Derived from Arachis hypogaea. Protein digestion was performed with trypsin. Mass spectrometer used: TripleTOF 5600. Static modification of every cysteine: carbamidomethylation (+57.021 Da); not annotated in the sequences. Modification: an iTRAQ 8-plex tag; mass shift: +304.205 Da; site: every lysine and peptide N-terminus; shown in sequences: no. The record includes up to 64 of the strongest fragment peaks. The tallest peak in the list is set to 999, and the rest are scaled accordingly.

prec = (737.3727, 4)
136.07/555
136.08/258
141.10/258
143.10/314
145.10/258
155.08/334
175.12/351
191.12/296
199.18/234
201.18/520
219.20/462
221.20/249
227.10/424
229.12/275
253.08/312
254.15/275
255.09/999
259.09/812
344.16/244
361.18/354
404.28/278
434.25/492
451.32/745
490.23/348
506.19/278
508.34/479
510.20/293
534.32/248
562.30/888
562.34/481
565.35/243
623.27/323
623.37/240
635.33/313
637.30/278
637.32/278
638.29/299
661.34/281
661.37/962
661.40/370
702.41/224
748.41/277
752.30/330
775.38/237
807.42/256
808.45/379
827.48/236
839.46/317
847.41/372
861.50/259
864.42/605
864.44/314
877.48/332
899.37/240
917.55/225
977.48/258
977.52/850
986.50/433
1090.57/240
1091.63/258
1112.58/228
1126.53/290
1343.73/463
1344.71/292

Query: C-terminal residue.
R, that is, arginine.

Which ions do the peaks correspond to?
661.37	b3
562.30	b2
977.52	y8
864.42	y7
136.07	imm. Y
1343.73	y12
808.45	b4
847.41	y7-NH3
361.18	y3
175.12	y1
490.23	y4
877.48	b5-H2O
637.30	y5
254.15	PGV internal
534.32	a2
344.16	y3-NH3
1090.57	y9

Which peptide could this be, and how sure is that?
EQVFSTYSDNQPGVLIQVFEGER [confident]

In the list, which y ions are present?
y1, y3, y4, y5, y7, y8, y9 and y12.